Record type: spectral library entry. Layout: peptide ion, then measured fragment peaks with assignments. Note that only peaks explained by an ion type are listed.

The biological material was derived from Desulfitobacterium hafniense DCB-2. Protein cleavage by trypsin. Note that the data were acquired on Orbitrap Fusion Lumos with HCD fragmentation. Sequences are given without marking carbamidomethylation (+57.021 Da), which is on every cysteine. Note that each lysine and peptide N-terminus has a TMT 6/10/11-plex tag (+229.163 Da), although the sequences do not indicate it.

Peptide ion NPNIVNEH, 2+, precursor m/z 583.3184
110.072   4614 (H immonium)
156.078   8042 (y1)
230.172   10000 (cleaved tag)
267.111   1401 (y2-H2O)
316.221   1060 (a1)
325.190   594 (internal-PNI)
344.216   5044 (b1)
382.139   528 (y3-NH3)
399.165   963 (y3)
527.320   1077 (a3)
555.315   5815 (b3)
640.405   3140 (a4)
668.400   4880 (b4)
767.469   1700 (b5)
853.514   837 (a6)
881.513   1176 (b6)
Probability: 0.99

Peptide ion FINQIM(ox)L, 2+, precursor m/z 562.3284
101.072   1041 (Q immonium)
215.141   4981 (y2-CH4SO)
230.172   4287 (cleaved tag)
279.138   5067 (y2)
349.247   1330 (a1)
377.243   4659 (b1)
490.328   4029 (b2)
604.371   10000 (b3)
704.436   3480 (a4)
715.406   967 (b4-NH3)
732.432   9861 (b4)
817.517   1020 (a5)
845.520   1152 (b5)
Probability: 0.95